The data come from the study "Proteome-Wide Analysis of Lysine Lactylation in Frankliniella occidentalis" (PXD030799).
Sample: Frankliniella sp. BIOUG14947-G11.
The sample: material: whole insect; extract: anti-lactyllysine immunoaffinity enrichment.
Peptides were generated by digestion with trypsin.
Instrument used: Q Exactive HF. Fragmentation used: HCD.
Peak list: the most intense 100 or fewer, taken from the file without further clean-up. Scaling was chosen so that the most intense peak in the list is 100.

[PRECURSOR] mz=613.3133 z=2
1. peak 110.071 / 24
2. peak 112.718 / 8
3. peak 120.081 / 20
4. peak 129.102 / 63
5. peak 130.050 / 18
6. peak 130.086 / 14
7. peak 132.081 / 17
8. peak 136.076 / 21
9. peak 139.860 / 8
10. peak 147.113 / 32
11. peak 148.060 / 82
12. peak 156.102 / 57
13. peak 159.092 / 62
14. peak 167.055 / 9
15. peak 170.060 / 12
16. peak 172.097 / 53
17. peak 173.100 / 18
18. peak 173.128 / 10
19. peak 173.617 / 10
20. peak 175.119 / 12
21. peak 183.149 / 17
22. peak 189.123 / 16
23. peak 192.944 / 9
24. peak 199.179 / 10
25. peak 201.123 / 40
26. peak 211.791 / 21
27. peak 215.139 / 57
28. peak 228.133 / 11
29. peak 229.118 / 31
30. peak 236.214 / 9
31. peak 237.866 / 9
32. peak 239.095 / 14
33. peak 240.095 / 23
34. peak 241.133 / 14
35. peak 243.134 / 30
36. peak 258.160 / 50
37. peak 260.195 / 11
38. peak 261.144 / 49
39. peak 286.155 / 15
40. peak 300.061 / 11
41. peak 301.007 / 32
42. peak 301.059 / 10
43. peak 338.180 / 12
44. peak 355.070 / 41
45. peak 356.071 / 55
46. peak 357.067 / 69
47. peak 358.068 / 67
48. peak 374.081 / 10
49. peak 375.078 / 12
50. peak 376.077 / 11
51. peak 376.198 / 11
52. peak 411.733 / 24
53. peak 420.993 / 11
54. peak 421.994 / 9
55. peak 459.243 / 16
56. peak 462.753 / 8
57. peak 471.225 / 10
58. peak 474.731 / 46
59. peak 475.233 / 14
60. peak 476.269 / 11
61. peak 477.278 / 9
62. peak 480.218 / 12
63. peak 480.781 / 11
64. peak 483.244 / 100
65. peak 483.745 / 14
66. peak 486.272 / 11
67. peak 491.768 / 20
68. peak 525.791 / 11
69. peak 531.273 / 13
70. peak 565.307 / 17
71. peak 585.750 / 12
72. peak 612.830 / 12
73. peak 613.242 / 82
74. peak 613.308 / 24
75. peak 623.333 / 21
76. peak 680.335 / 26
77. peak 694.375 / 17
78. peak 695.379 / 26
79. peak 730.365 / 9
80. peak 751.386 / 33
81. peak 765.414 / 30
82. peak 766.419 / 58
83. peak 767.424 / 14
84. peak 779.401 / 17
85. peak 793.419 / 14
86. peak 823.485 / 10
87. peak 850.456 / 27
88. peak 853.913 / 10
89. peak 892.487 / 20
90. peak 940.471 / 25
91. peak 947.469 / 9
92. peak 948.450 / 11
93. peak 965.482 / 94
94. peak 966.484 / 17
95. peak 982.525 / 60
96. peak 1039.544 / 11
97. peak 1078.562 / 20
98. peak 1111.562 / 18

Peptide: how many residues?
9 amino acid residues.

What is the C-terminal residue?
Glutamate (E)

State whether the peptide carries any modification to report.
Yes (lactylation on K3).

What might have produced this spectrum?
WVK[Lactyl]HQVDLE (strong, 90%)

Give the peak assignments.
148.060 -> y1, 261.144 -> y2, 940.471 -> y7, 1039.544 -> y8, 286.155 -> b2, 486.272 -> b3, 623.333 -> b4, 751.386 -> b5, 376.198 -> b5++, 850.456 -> b6, 965.482 -> b7, 483.244 -> b7++, 1078.562 -> b8, 130.050 -> y1-H2O, 243.134 -> y2-H2O, 947.469 -> b7-H2O, 948.450 -> b7-NH3, 474.731 -> b7-NH3++, 531.273 -> b8-NH3++, 258.160 -> a2, 480.218 -> int. HQVD, 565.307 -> int. VK[Lactyl]HQ, 110.071 -> imm H, 159.092 -> imm W, 475.233 -> b7-NH3++ isotope, 483.745 -> b7++ isotope, 966.484 -> b7 isotope

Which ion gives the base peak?
m/z 483.244 = b7++; the first 7 residues (WVKHQVD), charge 2+.

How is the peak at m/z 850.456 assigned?
m/z 850.456 is labelled b6, which refers to the first 6 residues (WVKHQV), charge 1+.

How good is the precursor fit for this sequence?
Theory gives m/z 613.3142; the error is then -1.5 ppm.

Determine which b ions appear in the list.
b2, b3, b4, b5, b6, b7 and b8.